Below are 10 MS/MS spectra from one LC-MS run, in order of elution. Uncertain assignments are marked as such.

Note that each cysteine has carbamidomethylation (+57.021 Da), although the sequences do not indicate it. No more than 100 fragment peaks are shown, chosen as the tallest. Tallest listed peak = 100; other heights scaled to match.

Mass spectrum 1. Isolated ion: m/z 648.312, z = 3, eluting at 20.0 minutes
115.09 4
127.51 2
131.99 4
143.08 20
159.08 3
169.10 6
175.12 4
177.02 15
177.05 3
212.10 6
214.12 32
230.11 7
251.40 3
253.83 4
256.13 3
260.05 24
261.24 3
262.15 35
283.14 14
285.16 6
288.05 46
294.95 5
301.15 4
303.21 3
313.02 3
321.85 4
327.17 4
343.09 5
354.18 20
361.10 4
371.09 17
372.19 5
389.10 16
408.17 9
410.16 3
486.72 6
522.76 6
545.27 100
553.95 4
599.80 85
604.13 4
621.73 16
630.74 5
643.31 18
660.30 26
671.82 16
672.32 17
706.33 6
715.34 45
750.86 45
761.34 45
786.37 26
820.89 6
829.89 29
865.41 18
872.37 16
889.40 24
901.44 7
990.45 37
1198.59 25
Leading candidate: AAAASAASGSPGPGEGSAGGEKR (high)
Formula: C77H127N27O32; Cleavages seen: 12 of 22; From protein: Transcription intermediary factor 1-beta (TRIM28, Q13263)
Peak annotations:
599.80	y13^2
715.34	y16^2
750.86	y17^2
214.12	b3
829.89	y19^2
786.37	y18^2
1198.59	y13
143.08	b2
354.18	b5-H2O
643.31	y14^2
865.41	y20^2
672.32	y15^2 M+1
671.82	y15^2
230.11	internal-AAS
820.89	y19-H2O^2
212.10	internal-GPG
522.76	y11^2
285.16	b4
706.33	y16-H2O^2
372.19	b5
115.09	a2
175.12	y1
301.15	internal-AAAS
303.21	y2
159.08	internal-AS

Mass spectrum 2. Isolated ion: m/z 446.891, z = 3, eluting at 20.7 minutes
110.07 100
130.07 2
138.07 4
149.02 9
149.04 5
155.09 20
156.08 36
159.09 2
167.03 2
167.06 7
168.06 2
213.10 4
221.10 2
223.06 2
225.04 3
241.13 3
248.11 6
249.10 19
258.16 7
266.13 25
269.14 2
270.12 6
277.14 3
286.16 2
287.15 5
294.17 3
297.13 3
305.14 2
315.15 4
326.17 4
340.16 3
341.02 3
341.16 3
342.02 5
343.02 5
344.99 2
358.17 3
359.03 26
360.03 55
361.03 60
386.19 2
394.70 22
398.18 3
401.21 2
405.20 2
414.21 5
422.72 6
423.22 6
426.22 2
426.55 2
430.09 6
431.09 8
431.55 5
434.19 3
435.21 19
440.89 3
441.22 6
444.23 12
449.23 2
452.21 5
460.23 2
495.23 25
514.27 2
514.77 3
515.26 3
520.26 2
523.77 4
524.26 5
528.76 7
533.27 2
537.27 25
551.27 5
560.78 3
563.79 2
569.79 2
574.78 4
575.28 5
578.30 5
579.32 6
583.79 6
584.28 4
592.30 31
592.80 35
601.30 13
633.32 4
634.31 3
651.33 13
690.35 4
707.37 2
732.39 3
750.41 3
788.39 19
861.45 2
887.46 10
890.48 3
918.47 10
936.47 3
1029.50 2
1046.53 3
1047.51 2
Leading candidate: HQWVHRPGAGGH (high)
Formula: C59H83N23O14; Cleavages seen: 11 of 11; From protein: Zinc finger protein 764 (ZNF764, Q96H86)
Peak annotations:
110.07	imm H
156.08	y1
592.80	y11-NH3^2
592.30	b11^2
266.13	b2
537.27	y10^2
495.23	y6
394.70	y8^2
249.10	b2-NH3
788.39	y8
651.33	y7
601.30	y11^2
444.23	y9^2
887.46	y9
528.76	y10-NH3^2
258.16	internal-WV-CO
579.32	internal-WVHR
270.12	y3
583.79	b11-NH3^2
423.22	b6^2 M+1
441.22	precursor-NH3^3
422.72	b6^2
414.21	b6-NH3^2
287.15	internal-QW-CO
551.27	b4
452.21	b3
138.07	y1-H2O
213.10	y2
315.15	internal-QW
326.17	y7^2
294.17	internal-HR
440.89	precursor-H2O^3
434.19	b3-H2O
340.16	internal-PGAGG
634.31	y7-NH3
341.16	y4
398.18	y5
401.21	y11^3
159.09	imm W
563.79	b10^2
286.16	internal-WV
386.19	y8-NH3^2

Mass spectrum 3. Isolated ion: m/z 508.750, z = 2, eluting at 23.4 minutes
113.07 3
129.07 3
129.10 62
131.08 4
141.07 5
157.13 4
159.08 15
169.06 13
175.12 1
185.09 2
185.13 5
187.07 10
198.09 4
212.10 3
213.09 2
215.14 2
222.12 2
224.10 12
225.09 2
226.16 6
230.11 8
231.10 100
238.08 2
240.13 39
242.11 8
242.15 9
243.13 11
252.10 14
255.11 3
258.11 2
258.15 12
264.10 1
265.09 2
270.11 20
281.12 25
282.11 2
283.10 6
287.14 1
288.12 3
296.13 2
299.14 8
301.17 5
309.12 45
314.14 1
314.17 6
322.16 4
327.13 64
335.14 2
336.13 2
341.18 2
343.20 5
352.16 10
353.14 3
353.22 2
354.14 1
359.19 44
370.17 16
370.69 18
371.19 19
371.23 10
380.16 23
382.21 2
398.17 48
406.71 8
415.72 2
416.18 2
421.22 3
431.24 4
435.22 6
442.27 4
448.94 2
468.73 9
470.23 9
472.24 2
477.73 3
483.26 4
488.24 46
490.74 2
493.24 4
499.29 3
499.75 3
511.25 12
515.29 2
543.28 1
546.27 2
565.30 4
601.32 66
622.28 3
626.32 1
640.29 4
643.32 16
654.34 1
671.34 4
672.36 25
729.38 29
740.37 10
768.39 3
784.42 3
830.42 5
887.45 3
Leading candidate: EGTGALEKPD (high)
Formula: C42H69N11O18; Cleavages seen: 8 of 9
Peak annotations:
231.10	y2
601.32	y5
327.13	b4-H2O
398.17	b5-H2O
488.24	y4
359.19	y3
240.13	internal-EK-H2O
729.38	y7
672.36	y6
270.11	b3-H2O
371.19	internal-GALE
159.08	a2
169.06	b2-H2O
258.15	internal-EK
511.25	b6-H2O
243.13	internal-LE
187.07	b2
371.23	internal-LEK
242.15	internal-GAL
470.23	y4-H2O
406.71	y8-H2O^2
230.11	internal-TGA
435.22	y9-H2O^2
226.16	internal-KP
314.17	internal-ALE
185.13	internal-AL
343.20	internal-TGAL
830.42	y8
301.17	y5^2
640.29	b7-H2O
442.27	internal-ALEK
157.13	internal-AL-CO
212.10	internal-TGA-H2O
499.75	precursor-H2O^2
768.39	b8-H2O
887.45	y9
288.12	b3
129.07	internal-GA
415.72	y8^2
213.09	y2-H2O
341.18	y3-H2O
416.18	b5
353.22	internal-LEK-H2O
215.14	internal-LE-CO
654.34	y6-H2O
287.14	internal-GTGA

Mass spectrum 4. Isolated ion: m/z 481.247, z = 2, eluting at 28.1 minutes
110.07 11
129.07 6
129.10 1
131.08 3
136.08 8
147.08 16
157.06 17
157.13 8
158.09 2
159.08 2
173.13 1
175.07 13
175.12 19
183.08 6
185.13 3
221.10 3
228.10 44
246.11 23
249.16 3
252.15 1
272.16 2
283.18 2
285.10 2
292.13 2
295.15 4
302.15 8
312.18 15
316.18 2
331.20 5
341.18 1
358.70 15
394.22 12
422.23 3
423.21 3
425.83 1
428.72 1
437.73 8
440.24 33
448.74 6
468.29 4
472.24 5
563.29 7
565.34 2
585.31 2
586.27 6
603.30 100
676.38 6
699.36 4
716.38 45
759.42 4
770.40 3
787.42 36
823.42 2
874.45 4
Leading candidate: SSALYQHR (high)
Formula: C41H64N14O13; Cleavages seen: 7 of 7; From protein: Zinc finger protein 764 (ZNF764, Q96H86)
Peak annotations:
603.30	y4
716.38	y5
228.10	b3-H2O
787.42	y6
440.24	y3
246.11	b3
175.12	y1
157.06	b2-H2O
147.08	a2
312.18	y2
358.70	y5^2
175.07	b2
394.22	y6^2
110.07	imm H
157.13	internal-AL-CO
302.15	y4^2
136.08	imm Y
437.73	y7^2
586.27	y4-NH3
472.24	precursor-H2O^2
699.36	y5-NH3
295.15	y2-NH3
874.45	y7
185.13	internal-AL
422.23	y3-H2O
770.40	y6-NH3
423.21	y3-NH3
131.08	internal-SA-CO
158.09	y1-NH3
272.16	internal-SAL
159.08	internal-SA
292.13	internal-YQ
341.18	b4-H2O
428.72	y7-H2O^2

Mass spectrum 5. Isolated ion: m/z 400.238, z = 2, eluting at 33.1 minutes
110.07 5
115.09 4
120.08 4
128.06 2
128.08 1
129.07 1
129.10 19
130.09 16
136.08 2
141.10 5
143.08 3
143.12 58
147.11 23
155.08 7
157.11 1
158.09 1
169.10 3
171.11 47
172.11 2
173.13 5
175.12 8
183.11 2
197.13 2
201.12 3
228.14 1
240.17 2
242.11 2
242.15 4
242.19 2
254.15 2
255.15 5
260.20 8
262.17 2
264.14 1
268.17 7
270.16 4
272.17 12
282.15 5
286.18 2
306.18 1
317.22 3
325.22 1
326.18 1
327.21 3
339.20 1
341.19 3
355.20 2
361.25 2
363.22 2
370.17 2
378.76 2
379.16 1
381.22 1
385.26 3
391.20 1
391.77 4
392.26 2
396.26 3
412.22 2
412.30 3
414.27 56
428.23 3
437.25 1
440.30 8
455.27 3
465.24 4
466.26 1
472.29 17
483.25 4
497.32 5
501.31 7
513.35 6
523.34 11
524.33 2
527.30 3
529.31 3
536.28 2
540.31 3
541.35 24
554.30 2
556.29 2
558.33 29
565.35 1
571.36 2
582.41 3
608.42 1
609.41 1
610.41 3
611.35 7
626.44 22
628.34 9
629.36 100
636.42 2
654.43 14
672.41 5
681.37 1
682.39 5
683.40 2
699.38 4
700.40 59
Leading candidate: VAAGSPGLK (high)
Formula: C35H62N10O11; Cleavages seen: 8 of 8
Peak annotations:
629.36	y7
700.40	y8
143.12	a2
414.27	y4
171.11	b2
558.33	y6
147.11	y1
129.10	y1-H2O
130.09	y1-NH3
260.20	y2
268.17	internal-PGL
611.35	y7-H2O
501.31	y5
155.08	internal-PG
682.39	y8-H2O
465.24	b6-H2O
115.09	internal-AA-CO
242.15	b3
540.31	y6-H2O
317.22	y3
143.08	internal-AA
396.26	y4-H2O
242.19	y2-H2O
355.20	internal-SPGL
242.11	internal-GSP
306.18	y7-H2O^2
129.07	internal-AG

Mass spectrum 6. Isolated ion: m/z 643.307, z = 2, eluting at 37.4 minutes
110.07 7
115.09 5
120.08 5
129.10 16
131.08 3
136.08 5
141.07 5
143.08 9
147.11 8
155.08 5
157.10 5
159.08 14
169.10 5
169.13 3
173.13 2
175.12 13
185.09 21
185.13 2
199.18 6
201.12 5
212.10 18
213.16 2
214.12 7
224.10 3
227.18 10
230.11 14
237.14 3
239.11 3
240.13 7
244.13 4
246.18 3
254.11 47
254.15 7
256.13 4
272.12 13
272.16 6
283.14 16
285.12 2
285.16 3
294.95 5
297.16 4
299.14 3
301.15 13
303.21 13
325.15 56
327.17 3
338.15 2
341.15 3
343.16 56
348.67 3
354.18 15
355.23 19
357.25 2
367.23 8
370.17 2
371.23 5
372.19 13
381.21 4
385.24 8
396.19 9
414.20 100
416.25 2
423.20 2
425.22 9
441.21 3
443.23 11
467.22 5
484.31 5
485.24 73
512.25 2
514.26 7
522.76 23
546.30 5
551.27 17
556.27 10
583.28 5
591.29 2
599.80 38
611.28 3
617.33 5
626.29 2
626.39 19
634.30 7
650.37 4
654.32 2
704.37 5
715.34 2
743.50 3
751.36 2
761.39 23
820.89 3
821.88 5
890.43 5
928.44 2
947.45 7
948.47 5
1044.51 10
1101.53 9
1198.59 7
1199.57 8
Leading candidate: SPGPGEGSAGGEKR (fairly high)
Formula: C51H84N18O21; Cleavages seen: 11 of 13; From protein: Transcription intermediary factor 1-beta (TRIM28, Q13263)
Peak annotations:
599.80	y13^2
761.39	y8
522.76	y11^2
185.09	b2
212.10	internal-GPG
551.27	y12^2
175.12	y1
372.19	internal-GGEK
303.21	y2
1044.51	y11
1101.53	y12
396.19	b5
634.30	precursor-H2O^2
214.12	a3
947.45	y10
1198.59	y13
546.30	y5
704.37	y7
617.33	y6
157.10	a2
890.43	y9
224.10	b3-H2O
341.15	internal-GPGE
591.29	y13-NH3^2

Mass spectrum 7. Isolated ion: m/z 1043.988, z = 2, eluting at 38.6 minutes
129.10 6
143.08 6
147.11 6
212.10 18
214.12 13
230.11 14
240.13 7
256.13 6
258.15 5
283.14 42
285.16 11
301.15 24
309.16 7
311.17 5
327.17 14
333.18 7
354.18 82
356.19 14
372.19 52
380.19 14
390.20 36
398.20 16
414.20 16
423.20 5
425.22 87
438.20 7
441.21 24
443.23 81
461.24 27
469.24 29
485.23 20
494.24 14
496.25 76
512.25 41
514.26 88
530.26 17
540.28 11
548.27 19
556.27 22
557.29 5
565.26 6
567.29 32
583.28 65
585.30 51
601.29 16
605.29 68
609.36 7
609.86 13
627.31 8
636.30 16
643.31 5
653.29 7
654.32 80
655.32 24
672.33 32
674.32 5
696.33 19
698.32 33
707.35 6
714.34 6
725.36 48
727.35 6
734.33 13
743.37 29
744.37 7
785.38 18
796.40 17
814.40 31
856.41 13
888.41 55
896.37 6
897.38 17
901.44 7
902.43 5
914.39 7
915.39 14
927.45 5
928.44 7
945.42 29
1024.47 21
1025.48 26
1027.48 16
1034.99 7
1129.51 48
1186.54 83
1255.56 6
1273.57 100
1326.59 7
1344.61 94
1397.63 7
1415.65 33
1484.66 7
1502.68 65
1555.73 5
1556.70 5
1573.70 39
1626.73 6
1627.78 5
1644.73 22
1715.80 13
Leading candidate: AAASAAAASAASGSPGPGEGSAGGEK (high)
Formula: C83H135N27O36; Cleavages seen: 21 of 25; From protein: Transcription intermediary factor 1-beta (TRIM28, Q13263)
Peak annotations:
1273.57	y15
1344.61	y16
514.26	b7
425.22	b6-H2O
1186.54	y14
354.18	b5-H2O
443.23	b6
654.32	b9-H2O
496.25	b7-H2O
605.29	y7
1502.68	y18
888.41	y10
372.19	b5
585.30	b8
725.36	b10-H2O
1129.51	y13
283.14	b4-H2O
1573.70	y19
390.20	y4
1415.65	y17
567.29	b8-H2O
672.33	b9
814.40	b11
743.37	b10
945.42	y11
461.24	y5
1025.48	y12-H2O M+1
301.15	b4
1644.73	y20
1024.47	y12-H2O
548.27	y6
212.10	internal-GPG
796.40	b11-H2O
530.26	y6-H2O
1027.48	b14-H2O
230.11	internal-AAS
214.12	b3
734.33	y8
1715.80	y21
285.16	internal-AAAA
438.20	internal-PGPGE
1034.99	precursor-H2O^2
1484.66	y18-H2O
1326.59	y16-H2O
901.44	b12
309.16	internal-PGPG
333.18	y3
1397.63	y17-H2O
928.44	y23-H2O^2
565.26	y13^2
147.11	y1
143.08	b2
129.10	y1-H2O
1626.73	b21
1255.56	y15-H2O
258.15	y2-H2O
1556.70	y19-NH3

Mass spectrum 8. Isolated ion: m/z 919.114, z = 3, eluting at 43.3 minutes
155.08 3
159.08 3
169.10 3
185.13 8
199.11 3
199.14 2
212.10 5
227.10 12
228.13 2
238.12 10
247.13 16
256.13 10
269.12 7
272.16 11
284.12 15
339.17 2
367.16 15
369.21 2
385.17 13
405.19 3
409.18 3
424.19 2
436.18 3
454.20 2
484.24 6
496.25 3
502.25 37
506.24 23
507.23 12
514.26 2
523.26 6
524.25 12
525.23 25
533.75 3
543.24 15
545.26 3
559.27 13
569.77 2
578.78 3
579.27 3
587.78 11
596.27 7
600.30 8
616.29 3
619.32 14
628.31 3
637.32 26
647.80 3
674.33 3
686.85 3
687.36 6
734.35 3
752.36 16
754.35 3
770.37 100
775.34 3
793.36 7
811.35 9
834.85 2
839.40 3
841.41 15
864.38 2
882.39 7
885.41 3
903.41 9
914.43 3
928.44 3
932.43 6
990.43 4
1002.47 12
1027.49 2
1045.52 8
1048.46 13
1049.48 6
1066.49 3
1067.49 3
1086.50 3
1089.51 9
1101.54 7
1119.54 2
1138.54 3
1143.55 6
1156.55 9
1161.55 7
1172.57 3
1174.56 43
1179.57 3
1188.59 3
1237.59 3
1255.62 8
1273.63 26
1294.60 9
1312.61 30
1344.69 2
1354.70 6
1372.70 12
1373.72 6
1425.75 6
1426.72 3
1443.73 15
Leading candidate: LASPSGSTSSGLEVVAPEGTSAPGGGPGTLD (high)
Formula: C115H187N31O47; Cleavages seen: 18 of 30; From protein: Transcription intermediary factor 1-beta (TRIM28, Q13263)
Peak annotations:
770.37	y9
1174.56	b13
502.25	y5
1312.61	y15
1273.63	b14
247.13	y2
752.36	y9-H2O
1443.73	b16
284.12	internal-PEG
841.41	y10
543.24	internal-PEGTSA
385.17	internal-PEGT
559.27	y6
227.10	internal-PE
1372.70	b15
272.16	b3
238.12	internal-ASP-H2O
256.13	internal-ASP
1294.60	y15-H2O
1156.55	b13-H2O
600.30	b7
1045.52	b12
1255.62	b14-H2O
185.13	b2
269.12	internal-PGGG
1354.70	b15-H2O
932.43	b11
484.24	y5-H2O
212.10	internal-PGG
199.11	internal-PE-CO
928.44	y11
1086.50	y13
169.10	internal-AP
155.08	internal-PG
914.43	b11-H2O
616.29	y7
159.08	internal-AS
369.21	b4
199.14	internal-VV

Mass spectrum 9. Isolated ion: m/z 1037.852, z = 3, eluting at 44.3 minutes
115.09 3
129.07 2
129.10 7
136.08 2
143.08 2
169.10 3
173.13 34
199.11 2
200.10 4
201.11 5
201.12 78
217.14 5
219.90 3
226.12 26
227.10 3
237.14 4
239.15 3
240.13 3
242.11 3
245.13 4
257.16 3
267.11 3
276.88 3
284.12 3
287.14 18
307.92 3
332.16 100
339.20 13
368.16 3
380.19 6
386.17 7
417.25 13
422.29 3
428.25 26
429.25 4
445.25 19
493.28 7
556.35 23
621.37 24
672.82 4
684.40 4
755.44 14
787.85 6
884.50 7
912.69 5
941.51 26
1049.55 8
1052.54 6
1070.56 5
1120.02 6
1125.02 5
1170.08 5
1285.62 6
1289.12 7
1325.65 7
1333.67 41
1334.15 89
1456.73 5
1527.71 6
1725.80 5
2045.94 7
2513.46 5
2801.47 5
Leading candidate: TVMIPGPQLKPEEEYEEAQGEAQKPQLA selected as M+1 (low) or TVMIPGPQLKPEEEYEEAQ(deam)GEAQKPQLA (very low) or TVMIPGPQ(deam)LKPEEEYEEAQGEAQKPQLA (very low)
From protein: Large ribosomal subunit protein mL45 (MRPL45, Q9BRJ2)
Peak annotations for the first candidate:
332.16	b3
201.12	b2
1333.67	y24^2
173.13	a2
428.25	y4
226.12	internal-PQ
941.51	y9
621.37	internal-PGPQLK
556.35	y5
445.25	b4
755.44	y7
339.20	internal-PQL
417.25	a4
493.28	internal-PGPQL
2045.94	y18
386.17	internal-EAQG
884.50	y8
380.19	internal-PGPQ
1052.54	y10-NH3
217.14	internal-MI-CO
200.10	internal-AQ
245.13	internal-MI
684.40	y6
257.16	internal-QK
136.08	imm Y

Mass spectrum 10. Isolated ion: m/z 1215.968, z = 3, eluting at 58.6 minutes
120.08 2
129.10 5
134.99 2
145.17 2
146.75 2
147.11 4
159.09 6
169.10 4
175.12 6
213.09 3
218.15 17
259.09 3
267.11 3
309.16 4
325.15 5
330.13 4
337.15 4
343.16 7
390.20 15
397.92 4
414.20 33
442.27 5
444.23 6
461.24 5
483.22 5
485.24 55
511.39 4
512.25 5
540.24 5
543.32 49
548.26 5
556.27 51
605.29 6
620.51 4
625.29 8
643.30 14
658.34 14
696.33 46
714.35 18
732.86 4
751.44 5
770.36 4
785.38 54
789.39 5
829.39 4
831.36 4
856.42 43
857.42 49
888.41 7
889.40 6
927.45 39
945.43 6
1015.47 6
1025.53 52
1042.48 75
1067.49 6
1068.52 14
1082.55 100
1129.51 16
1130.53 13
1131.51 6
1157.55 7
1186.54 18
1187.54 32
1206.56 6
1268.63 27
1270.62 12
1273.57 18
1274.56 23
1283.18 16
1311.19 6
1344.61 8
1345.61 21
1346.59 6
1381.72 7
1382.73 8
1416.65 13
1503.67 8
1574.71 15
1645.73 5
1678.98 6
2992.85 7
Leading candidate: LSALGIGGNKPALISWVEEEAELWGPAAQDPEVAK (fairly high)
Formula: C165H257N41O52; Cleavages seen: 9 of 34; From protein: Zinc finger protein 764 (ZNF764, Q96H86)
Peak annotations:
1082.55	y11
1025.53	y10
543.32	y5
1268.63	y12
218.15	y2
658.34	y6
1382.73	y13 M+1
1381.72	y13
159.09	imm W
1311.19	b25^2
442.27	b5
129.10	y1-H2O
483.22	internal-PAAQD
330.13	internal-EEA
147.11	y1

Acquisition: The biological material was derived from Homo sapiens. The peptide ions were fragmented by HCD.